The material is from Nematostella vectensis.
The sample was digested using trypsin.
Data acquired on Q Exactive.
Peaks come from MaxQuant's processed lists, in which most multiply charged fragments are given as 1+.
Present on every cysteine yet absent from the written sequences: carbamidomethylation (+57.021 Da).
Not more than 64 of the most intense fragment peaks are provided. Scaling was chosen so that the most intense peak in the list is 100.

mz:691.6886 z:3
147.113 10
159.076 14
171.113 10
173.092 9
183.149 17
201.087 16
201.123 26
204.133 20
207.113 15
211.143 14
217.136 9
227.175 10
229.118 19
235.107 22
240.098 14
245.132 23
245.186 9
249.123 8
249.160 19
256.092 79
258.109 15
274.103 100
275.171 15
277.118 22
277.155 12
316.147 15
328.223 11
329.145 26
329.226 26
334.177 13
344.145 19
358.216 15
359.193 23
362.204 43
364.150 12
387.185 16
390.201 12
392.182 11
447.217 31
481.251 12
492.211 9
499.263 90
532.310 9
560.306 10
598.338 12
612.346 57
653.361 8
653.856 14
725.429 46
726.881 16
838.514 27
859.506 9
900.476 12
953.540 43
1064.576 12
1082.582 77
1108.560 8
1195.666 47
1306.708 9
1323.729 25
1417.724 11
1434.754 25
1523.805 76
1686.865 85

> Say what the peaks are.
147.113 -> y1; 159.076 -> b2; 173.092 -> y4-NH3++; 201.087 -> internal AE; 201.123 -> internal DL-CO; 204.133 -> y2; 207.113 -> internal YA-CO; 227.175 -> internal LL; 229.118 -> internal DL; 235.107 -> internal YA; 240.098 -> internal EQ-H2O; 249.160 -> internal LY-CO; 256.092 -> b3-H2O; 258.109 -> internal EQ; 274.103 -> b3; 275.171 -> y3; 277.155 -> internal LY; 316.147 -> internal SDL; 329.145 -> internal AEQ; 359.193 -> a4; 362.204 -> y4; 364.150 -> internal YAE; 387.185 -> b4; 392.182 -> internal DLY; 481.251 -> y5-H2O; 492.211 -> internal YAEQ; 499.263 -> y5; 598.338 -> y11++; 612.346 -> y6; 653.361 -> y12-H2O++; 653.856 -> y12-NH3++; 725.429 -> y7; 726.881 -> y13++; 838.514 -> y8; 900.476 -> y16++; 953.540 -> y9; 1064.576 -> y10-H2O; 1082.582 -> y10; 1195.666 -> y11; 1306.708 -> y12-NH3; 1323.729 -> y12; 1434.754 -> y13-H2O; 1523.805 -> y14; 1686.865 -> y15

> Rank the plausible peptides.
#1 ASDLYAEQLEDLLIHSAGK, probability 99%

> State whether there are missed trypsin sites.
There are none.

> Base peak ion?
m/z 274.103 is labelled b3, which refers to the first 3 residues (ASD), charge 1+.

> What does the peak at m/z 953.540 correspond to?
The peak at m/z 953.540 is the ion y9, which here means the last 9 residues (DLLIHSAGK), charge 1+.